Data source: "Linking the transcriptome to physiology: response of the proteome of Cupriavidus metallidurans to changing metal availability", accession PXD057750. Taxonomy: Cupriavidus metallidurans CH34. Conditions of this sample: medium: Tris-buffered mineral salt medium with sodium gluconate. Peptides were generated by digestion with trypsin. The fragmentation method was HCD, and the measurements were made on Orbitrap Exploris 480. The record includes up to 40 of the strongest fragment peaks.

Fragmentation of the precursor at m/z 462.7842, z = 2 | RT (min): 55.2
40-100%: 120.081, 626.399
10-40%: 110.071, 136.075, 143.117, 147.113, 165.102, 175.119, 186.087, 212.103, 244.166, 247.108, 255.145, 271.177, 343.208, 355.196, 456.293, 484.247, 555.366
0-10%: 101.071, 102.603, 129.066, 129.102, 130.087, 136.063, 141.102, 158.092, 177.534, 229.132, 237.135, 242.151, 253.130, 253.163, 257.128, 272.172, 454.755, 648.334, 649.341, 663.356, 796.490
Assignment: GAGIAVIAPR - near certain, 99%
Formula: C41H73N13O11
Theoretical neutral mass: 923.5553 Da
Error: -1.5 ppm
Cleavages seen: 8 of 9
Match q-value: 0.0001
Organism: Cupriavidus metallidurans
Neutral mass: 923.554 Da
What each peak is:
a2: 101.071
b2: 129.066
a3: 158.092
y1: 175.119
b3: 186.087
internal-AGI: 242.151
y2-NH3: 255.145
y2: 272.172
y3: 343.208
y4: 456.293
y5: 555.366
y6: 626.399